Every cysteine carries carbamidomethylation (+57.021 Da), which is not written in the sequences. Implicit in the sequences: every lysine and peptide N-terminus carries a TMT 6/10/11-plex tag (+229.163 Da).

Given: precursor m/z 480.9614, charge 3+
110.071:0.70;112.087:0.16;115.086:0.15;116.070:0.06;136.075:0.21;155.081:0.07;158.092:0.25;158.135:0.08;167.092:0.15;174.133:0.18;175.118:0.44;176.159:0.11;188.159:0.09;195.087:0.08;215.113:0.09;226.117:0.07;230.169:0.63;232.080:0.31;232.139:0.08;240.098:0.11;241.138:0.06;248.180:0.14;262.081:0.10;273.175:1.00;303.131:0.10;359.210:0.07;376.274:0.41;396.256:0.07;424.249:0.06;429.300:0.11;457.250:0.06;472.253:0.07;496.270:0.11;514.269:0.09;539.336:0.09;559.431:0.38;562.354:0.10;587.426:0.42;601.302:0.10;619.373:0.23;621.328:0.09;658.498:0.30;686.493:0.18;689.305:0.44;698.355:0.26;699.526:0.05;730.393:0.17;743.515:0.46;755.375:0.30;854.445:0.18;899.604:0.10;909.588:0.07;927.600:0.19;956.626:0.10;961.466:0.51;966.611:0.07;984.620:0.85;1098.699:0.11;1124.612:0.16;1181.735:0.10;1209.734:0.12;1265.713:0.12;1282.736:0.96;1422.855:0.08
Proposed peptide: KVGPSGPQGR (confidence 99%)
Chemical formula: C57[13C]8H111N17[15N]2O17 | Calculated mass: 1439.8614 Da | Precursor mass error: +0.6 ppm | Matched intensity: 44% | Protein: Fibrillar collagen NC1 domain-containing protein (NEMVEDRAFT_v1g240903, A7RV65) | Precursor neutral mass: 1439.862 Da | Order not shown by the fragments: P7-Q8
Fragment assignments:
| m/z | ion |
|---|---|
| 112.09 | immonium R-NH3 |
| 158.09 | y1-NH3 |
| 175.12 | y1 |
| 215.11 | y2-NH3 |
| 230.17 | tag ion |
| 232.14 | y2 |
| 457.25 | y4 |
| 514.27 | y5 |
| 559.43 | a1 |
| 587.43 | b1 |
| 601.30 | y6 |
| 658.50 | a2 |
| 686.49 | b2 |
| 698.36 | y7 |
| 743.52 | b3 |
| 755.38 | y8 |
| 854.45 | y9 |
| 899.60 | a5 |
| 909.59 | b5-H2O |
| 927.60 | b5 |
| 956.63 | a6 |
| 966.61 | b6-H2O |
| 984.62 | b6 |
| 1181.74 | a8 |
| 1209.73 | b8 |

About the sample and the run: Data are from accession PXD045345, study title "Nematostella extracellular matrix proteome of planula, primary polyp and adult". The sample under study is from Nematostella vectensis. Sample details: material: decellularized mesoglea (extracellular matrix). Enzyme: trypsin. Acquisition was done on Q Exactive.